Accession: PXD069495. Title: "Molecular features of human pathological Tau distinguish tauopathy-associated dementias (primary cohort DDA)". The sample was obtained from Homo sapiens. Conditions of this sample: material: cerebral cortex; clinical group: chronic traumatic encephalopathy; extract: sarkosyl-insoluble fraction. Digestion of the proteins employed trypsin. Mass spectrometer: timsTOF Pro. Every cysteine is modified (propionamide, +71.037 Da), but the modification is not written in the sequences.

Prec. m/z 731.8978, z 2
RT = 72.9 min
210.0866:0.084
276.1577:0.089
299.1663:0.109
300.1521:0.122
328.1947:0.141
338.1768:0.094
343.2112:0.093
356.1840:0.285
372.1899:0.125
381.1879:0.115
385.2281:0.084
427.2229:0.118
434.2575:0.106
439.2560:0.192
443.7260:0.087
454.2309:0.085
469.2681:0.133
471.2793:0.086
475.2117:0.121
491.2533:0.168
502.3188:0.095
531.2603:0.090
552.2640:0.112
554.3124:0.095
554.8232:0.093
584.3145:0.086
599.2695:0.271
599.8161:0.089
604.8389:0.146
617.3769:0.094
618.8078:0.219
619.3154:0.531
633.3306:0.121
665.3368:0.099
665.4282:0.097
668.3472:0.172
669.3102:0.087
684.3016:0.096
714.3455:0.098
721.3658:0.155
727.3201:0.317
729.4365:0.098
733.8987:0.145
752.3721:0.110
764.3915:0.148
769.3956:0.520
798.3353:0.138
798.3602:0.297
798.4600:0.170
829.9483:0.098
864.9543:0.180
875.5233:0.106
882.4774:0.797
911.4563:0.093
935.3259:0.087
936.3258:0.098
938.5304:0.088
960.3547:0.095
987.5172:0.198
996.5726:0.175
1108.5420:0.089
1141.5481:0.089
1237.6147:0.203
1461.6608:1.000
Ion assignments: b4 at 439.2560 | y5 at 599.2695 | y11++ at 618.8078 | b6 at 665.4282 | y6 at 727.3201 | y7 at 798.3602 | y8 at 911.4563
Possible identities:
  ILPDLLAQYDSSK (0.90)
Mods: none | Elemental formula: C66H107N15O22 | Calculated monoisotopic mass: 1461.7715 Da | Precursor mass error: +6.5 ppm | Share of listed intensity explained: 14% | Cleavages seen: 6 of 12 | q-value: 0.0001 | Protein: Transport and Golgi organization protein 6 homolog (TANGO6, Q9C0B7) | Protein positions: 913-925